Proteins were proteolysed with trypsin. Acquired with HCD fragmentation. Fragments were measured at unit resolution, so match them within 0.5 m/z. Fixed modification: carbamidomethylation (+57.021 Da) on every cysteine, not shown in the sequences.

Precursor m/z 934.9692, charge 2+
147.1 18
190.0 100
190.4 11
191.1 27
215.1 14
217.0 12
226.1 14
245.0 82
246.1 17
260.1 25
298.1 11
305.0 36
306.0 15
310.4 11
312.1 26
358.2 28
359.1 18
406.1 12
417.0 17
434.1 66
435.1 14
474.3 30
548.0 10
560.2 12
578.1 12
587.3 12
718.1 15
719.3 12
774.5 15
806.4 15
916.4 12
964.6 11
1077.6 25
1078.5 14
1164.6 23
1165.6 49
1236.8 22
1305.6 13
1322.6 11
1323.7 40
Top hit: [+42.0106]-M[+15.9949]DELSASNGTFALTLLK
Estimated confidence: confident, 99%
Intensity explained: 45%
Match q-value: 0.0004
Neutral mass: 1867.924 Da
Order not shown by the fragments: S5-A6, N8-A12, T14-L15
Fragment matches:
- b1, 190.0
- b3, 434.1
- b2, 305.0
- y4, 474.3
- y2, 260.1
- y10, 1077.6
- y11, 1164.6
- y1, 147.1
- b3-17, 417.0
- y10+i, 1078.5
- b3+i, 435.1
- y13-17, 1305.6
- a3, 406.1
- y5, 587.3
- y13, 1322.6